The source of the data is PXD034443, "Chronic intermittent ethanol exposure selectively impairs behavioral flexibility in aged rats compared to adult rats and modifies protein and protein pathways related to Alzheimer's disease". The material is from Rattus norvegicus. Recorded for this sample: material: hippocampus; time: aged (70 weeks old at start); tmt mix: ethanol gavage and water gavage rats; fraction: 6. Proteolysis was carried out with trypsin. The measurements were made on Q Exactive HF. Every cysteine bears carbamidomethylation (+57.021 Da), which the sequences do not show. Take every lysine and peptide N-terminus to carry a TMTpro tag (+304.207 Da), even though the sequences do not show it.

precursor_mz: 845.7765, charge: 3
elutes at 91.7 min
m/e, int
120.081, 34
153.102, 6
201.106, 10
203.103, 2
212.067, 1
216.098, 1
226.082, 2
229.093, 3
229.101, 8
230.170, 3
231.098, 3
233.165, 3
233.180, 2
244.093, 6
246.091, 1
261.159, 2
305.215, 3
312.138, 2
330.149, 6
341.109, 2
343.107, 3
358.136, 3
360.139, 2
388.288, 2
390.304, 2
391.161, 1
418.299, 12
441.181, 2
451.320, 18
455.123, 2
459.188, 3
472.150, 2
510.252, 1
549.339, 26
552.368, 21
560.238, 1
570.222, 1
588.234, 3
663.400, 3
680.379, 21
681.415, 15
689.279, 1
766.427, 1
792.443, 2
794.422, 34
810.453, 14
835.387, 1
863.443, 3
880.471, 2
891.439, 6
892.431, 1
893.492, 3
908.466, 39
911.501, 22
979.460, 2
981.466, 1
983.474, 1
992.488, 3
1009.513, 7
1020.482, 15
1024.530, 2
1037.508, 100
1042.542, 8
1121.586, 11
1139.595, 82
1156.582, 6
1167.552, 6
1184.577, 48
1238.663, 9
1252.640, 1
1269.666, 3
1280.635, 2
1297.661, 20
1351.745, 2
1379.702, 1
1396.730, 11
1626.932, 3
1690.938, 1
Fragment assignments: F immonium at 120.081 | PM-CO internal at 201.106 | TE-CO internal at 203.103 | NE-CO internal at 216.098 | NE-H2O internal at 226.082 | NN internal at 229.093 | PM internal at 229.101 | TE internal at 231.098 | FI-CO internal at 233.165 | NE internal at 244.093 | MN internal at 246.091 | FI internal at 261.159 | whole tag at 305.215 | PMT-H2O internal at 312.138 | PMT internal at 330.149 | NNE internal at 358.136 | TEE internal at 360.139 | a1+ at 390.304 | NEF internal at 391.161 | b1+ at 418.299 | y1+ at 451.320 | PMTE internal at 459.188 | b2+ at 549.339 | y2+ at 552.368 | PMTEE internal at 588.234 | y3-H2O+ at 663.400 | b3+ at 680.379 | y3+ at 681.415 | PMTEET internal at 689.279 | a4+ at 766.427 | y4-H2O+ at 792.443 | b4+ at 794.422 | y4+ at 810.453 | a5+ at 880.471 | b5-NH3+ at 891.439 | y5-H2O+ at 893.492 | b5+ at 908.466 | y5+ at 911.501 | a6+ at 1009.513 | b6-NH3+ at 1020.482 | y6-H2O+ at 1024.530 | b6+ at 1037.508 | y6+ at 1042.542 | y7-H2O+ at 1121.586 | y7+ at 1139.595 | a7+ at 1156.582 | b7-NH3+ at 1167.552 | b7+ at 1184.577 | y8+ at 1238.663 | a8+ at 1269.666 | b8-NH3+ at 1280.635 | b8+ at 1297.661 | y9+ at 1351.745 | b9-NH3+ at 1379.702 | b9+ at 1396.730
Likeliest peptide: LMMNNEFIVPMTEETK
Confidence: high, 99%
Competing matches: none close
PTMs: only the fixed ones | Share of listed intensity explained: 94% | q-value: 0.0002